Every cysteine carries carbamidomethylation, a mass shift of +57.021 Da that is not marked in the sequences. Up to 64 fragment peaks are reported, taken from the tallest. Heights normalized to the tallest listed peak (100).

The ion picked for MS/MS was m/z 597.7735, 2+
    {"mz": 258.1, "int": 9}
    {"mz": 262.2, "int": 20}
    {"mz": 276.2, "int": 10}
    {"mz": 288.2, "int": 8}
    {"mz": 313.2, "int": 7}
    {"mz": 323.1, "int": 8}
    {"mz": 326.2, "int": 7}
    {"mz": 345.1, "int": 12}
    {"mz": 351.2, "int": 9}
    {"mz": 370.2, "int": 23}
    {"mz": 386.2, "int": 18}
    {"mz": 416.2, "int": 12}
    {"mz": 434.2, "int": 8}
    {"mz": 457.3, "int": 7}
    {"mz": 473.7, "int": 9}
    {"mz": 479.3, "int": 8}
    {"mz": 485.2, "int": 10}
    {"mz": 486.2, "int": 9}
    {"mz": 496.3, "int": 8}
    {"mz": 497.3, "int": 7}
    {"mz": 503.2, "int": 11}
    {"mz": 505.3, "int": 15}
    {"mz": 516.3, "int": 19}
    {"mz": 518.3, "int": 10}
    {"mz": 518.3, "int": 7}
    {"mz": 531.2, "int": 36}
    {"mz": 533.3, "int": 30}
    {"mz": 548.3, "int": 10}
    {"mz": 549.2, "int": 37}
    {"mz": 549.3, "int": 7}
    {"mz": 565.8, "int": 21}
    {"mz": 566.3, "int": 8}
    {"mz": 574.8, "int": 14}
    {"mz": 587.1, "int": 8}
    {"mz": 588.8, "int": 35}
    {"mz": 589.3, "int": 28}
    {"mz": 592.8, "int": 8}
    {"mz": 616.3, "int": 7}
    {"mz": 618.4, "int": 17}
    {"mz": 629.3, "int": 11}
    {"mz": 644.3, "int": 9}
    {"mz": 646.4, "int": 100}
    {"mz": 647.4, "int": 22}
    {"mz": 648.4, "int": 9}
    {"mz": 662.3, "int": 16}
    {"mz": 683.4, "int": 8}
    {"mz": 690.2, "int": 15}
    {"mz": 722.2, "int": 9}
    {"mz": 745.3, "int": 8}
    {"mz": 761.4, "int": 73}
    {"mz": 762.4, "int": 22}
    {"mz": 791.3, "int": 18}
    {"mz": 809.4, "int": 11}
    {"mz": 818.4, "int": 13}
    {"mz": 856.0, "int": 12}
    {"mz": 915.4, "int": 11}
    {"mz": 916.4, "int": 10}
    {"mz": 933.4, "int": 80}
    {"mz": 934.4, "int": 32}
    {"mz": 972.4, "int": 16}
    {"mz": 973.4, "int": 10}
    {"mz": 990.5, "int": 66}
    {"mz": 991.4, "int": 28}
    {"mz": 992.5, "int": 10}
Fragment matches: {"y2": 262.2, "y4": 434.2, "y5": 549.2, "y6": 662.3, "y7": 809.4, "b2": 258.1, "b3": 386.2, "b4": 533.3, "b5": 646.4, "b6": 761.4, "b7": 818.4, "b8": 933.4, "b9": 990.5, "y4-H2O": 416.2, "y6-H2O": 644.3, "y7-H2O": 791.3, "b4-NH3": 516.3, "b5-NH3": 629.3, "b8-H2O": 915.4, "b9-H2O": 972.4, "a4": 505.3, "a5": 618.4, "precursor-H2O^2": 588.8, "b5 iso1": 647.4, "b6 iso1": 762.4, "b8 iso1": 934.4, "b9 iso1": 991.4}
Call: KEQFLDGDGW
Conf.: firm
Elemental formula: C54H75N13O18
Precursor error: -2.4 ppm
Matched intensity: 64%
Bonds covered: 8 of 9
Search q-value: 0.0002
From protein: Calreticulin (CALR, P27797)
Position in protein: 24-33
Protein's organism: Homo sapiens
Precursor neutral mass: 1193.532 Da

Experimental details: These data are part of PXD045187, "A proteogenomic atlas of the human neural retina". organism=Homo sapiens. The peptides come from proteins digested with chymotrypsin. MS used: timsTOF Pro 2. MS2 resolution: low (0.5 m/z tolerance).